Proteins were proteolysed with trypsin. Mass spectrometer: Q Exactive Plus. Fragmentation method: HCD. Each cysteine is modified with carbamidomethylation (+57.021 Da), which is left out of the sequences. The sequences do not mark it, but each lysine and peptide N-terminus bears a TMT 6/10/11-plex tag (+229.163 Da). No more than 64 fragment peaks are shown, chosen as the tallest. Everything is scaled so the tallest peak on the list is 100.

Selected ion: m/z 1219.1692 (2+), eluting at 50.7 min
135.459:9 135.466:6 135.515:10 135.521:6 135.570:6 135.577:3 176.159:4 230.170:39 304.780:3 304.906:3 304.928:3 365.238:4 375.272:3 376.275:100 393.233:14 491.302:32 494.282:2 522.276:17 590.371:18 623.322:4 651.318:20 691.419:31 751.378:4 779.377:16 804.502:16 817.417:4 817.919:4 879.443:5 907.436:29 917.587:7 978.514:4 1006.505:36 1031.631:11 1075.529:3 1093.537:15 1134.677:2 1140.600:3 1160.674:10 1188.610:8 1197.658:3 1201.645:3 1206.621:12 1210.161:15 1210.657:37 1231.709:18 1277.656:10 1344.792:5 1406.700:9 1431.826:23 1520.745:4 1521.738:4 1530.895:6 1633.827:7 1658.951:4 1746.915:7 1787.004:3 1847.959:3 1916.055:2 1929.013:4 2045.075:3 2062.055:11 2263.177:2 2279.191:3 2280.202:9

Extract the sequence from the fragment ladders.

Precursor neutral mass is 2436.324 Da (m/z 1219.1692, charge state 2+).

Reading from the C-terminal end, the y series starts at water plus a proton (19.018):
y1 376.275: +357.257 = K(+229.16)
y2 491.302: +115.027 = D
y3 590.371: +99.069 = V
y4 691.419: +101.048 = T
y5 804.502: +113.083 = L/I
y6 917.587: +113.085 = L/I
y7 1031.631: +114.044 = N
y8 1160.674: +129.043 = E
y9 1231.709: +71.035 = A
y10 1344.792: +113.083 = L/I
y11 1431.826: +87.034 = S
y12 1530.895: +99.069 = V
y13 1658.951: +128.056 = Q
y14 1787.004: +128.053 = Q
y15 1916.055: +129.051 = E
From the final y ion to the whole peptide (MH+): 521.28 = a gap that fits E + Y, after taking off the terminal +229.16 (order open)

b series, reading in from the N-terminus, initial value a proton (1.007):
b1 393.233: +392.226 = Y with the terminal +229.16
b2 522.276: +129.043 = E
b3 651.318: +129.042 = E
b4 779.377: +128.059 = Q
b5 907.436: +128.059 = Q
b6 1006.505: +99.069 = V
b7 1093.537: +87.032 = S
b8 1206.621: +113.084 = L/I
b9 1277.656: +71.035 = A
b10 1406.700: +129.044 = E
b11 1520.745: +114.045 = N
b12 1633.827: +113.082 = L/I
b13 1746.915: +113.088 = L/I
b14 1847.959: +101.044 = T
b16 2062.055: +214.096 = a gap that fits D + V (order open)
Spacing between the final b ion and MH+ minus water: 357.27 = K(+229.16)

Match: YEEQQVSLAENLLTVDK, calculated mass 2436.315 Da. Caveat: nothing in these steps tells L from I.

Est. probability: 0.99
Fragment matches: 230.17 is whole tag, 365.24 is a1, 376.28 is y1, 393.23 is b1, 491.30 is y2, 494.28 is a2, 522.28 is b2, 590.37 is y3, 623.32 is a3, 651.32 is b3, 691.42 is y4, 751.38 is a4, 779.38 is b4, 804.50 is y5, 879.44 is a5, 907.44 is b5, 917.59 is y6, 978.51 is a6, 1006.51 is b6, 1031.63 is y7, 1075.53 is b7-H2O, 1093.54 is b7, 1160.67 is y8, 1188.61 is b8-H2O, 1206.62 is b8, 1210.16 is prec-H2O^2+, 1210.66 is prec-NH3^2+, 1231.71 is y9, 1277.66 is b9, 1344.79 is y10, 1406.70 is b10, 1431.83 is y11, 1520.75 is b11, 1521.74 is b11 13C, 1530.90 is y12, 1633.83 is b12, 1658.95 is y13, 1746.92 is b13, 1787.00 is y14, 1847.96 is b14, 1916.06 is y15, 1929.01 is b15-H2O, 2062.06 is b16